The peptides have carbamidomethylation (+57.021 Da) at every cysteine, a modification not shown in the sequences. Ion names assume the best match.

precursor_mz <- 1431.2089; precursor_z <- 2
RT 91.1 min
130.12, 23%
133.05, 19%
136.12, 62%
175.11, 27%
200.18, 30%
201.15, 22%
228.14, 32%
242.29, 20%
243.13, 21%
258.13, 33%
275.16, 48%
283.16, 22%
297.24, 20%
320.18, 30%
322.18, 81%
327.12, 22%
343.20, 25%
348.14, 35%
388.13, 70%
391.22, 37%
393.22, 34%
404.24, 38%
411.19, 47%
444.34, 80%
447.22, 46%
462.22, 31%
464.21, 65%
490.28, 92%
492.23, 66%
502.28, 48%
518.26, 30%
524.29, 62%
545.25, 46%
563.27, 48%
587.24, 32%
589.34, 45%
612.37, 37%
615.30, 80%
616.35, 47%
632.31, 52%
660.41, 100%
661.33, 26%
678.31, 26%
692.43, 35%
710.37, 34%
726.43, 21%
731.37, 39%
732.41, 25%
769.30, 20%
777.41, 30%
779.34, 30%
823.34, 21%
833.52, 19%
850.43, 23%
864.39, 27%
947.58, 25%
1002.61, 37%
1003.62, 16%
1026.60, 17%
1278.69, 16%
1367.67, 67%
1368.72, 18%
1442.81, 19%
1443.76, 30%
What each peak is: y1-NH3 = 130.12, imm. Y = 136.12, y2-H2O = 242.29, y2-NH3 = 243.13, b3 = 322.18, a4 = 393.22, y4 = 404.24, b5 = 492.23, b6-H2O = 545.25, b6 = 563.27, y6 = 612.37, b7-H2O = 692.43, b7 = 710.37, y7 = 726.43, a8 or y14-H2O^2 = 769.30, b8-H2O = 779.34, y15-H2O^2 = 833.52, y9 = 1002.61, y9 13C = 1003.62, a13 = 1278.69, y13 = 1442.81
Putative peptide: TGYVAAFSVPANQLPDEVFENAHSGIK [0.90]
PTMs: none
Calculated mass: 2860.4032 Da
Share of listed intensity explained: 30%
Order taken from the database: T1-Y3, V4-A5, S8-L14, P15-V18, F19-E20, A22-H23, S24-K27

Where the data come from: Sample: Mycolicibacterium smegmatis. Protease for the digest: trypsin. The peptides were measured on Orbitrap Fusion. Fragments were measured at unit resolution, so match them within 0.5 m/z.